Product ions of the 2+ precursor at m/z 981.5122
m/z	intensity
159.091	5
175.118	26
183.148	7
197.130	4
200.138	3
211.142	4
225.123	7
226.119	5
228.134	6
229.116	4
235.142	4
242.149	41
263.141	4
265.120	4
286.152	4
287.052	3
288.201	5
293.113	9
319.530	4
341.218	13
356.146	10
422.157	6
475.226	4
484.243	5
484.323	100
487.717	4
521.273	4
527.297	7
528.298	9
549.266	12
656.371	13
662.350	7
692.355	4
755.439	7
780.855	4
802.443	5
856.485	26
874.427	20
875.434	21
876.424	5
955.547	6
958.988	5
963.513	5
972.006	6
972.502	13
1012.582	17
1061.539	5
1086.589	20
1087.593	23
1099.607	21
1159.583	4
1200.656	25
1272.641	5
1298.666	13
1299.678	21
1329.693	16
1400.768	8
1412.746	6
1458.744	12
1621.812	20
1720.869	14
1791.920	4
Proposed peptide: IQVYEETSGVTVGDPVLR - 0.99
Mods: none
Formula: C86H140N22O30
Calculated mass: 1961.0106 Da
Error: -0.4 ppm
Bond coverage: 14 of 17
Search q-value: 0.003
Neutral mass: 1961.010 Da
Explained peaks:
| m/z | ion |
|---|---|
| 175.118 | y1 |
| 197.130 | internal-PV |
| 200.138 | internal-QV-CO |
| 225.123 | b2-NH3 |
| 228.134 | internal-QV |
| 235.142 | internal-VY-CO |
| 242.149 | b2 |
| 263.141 | internal-VY |
| 265.120 | internal-YE-CO |
| 288.201 | y2 |
| 293.113 | internal-YE |
| 341.218 | b3 |
| 422.157 | internal-YEE |
| 484.323 | y4 |
| 656.371 | y6 |
| 755.439 | y7 |
| 856.485 | y8 |
| 955.547 | y9 |
| 972.502 | prec-H2O++ |
| 1012.582 | y10 |
| 1099.607 | y11 |
| 1200.656 | y12 |
| 1329.693 | y13 |
| 1458.744 | y14 |
| 1621.812 | y15 |
| 1720.869 | y16 |

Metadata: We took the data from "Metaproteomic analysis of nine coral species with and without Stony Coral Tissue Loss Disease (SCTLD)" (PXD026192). Experimental condition: organism: Dichocoenia stokesii; material: coral nubbin (tissue with skeleton). Protease used: trypsin. Measurements were performed with Orbitrap Fusion Lumos as the instrument.